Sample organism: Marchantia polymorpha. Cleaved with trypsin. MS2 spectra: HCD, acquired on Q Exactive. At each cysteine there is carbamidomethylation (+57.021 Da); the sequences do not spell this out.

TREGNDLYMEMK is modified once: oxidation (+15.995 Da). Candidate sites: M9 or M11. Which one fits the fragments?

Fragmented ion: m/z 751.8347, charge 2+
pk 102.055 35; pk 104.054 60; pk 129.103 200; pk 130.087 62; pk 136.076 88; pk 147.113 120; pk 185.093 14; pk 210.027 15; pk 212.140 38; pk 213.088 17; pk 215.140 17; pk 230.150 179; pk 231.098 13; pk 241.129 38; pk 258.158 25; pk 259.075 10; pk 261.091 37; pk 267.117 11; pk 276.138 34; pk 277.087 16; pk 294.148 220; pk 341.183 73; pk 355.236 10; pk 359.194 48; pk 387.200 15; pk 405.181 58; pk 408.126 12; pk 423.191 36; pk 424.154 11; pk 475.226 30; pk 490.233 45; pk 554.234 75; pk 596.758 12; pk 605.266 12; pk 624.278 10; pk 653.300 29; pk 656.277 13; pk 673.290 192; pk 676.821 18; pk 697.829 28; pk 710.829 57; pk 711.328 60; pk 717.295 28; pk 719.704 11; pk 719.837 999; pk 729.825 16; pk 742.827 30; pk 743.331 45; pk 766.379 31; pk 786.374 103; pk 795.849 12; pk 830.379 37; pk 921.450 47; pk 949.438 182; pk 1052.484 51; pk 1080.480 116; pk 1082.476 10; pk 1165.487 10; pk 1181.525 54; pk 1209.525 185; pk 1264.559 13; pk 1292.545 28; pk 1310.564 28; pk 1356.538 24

The assignment to M11 agrees with y_2 at 294.148, b_9 at 1080.480 and b_10 at 1209.525, while the assignment to M9 does not. The modified site is M11, giving TREGNDLYMEM[Oxidation]K.

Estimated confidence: 99%
Peak identities: 719.84 = p-CH4SO 2+ | 294.15 = y_2 | 129.10 = y_1-H2O | 673.29 = b_6 | 1209.53 = b_10 | 949.44 = b_8 | 230.15 = y_2-CH4SO | 147.11 = y_1 | 1080.48 = b_9 | 786.37 = b_7 | 136.08 = imm. Y | 554.23 = y_4 | 130.09 = y_1-NH3 | 104.05 = imm. M | 405.18 = y_3-H2O | 1181.53 = a_10 | 1052.48 = a_9 | 359.19 = y_3-CH4SO | 490.23 = y_4-CH4SO | 743.33 = p-H2O 2+ iso1 | 241.13 = b_2-NH3 | 261.09 = int(ME) | 830.38 = y_6 | 423.19 = y_3 | 102.06 = imm. E | 276.14 = y_2-H2O | 766.38 = y_6-CH4SO | 742.83 = p-H2O 2+ | 475.23 = b_8 2+ | 653.30 = y_5-CH4SO | 717.30 = y_5 | 258.16 = b_2 | 277.09 = int(EM[Oxidation]) | 387.20 = b_3 | 408.13 = int(MEM[Oxidation]) | 596.76 = b_10-NH3 2+ | 605.27 = b_10 2+ | 424.15 = int(YME) | 259.08 = int(EM[Oxidation]-H2O)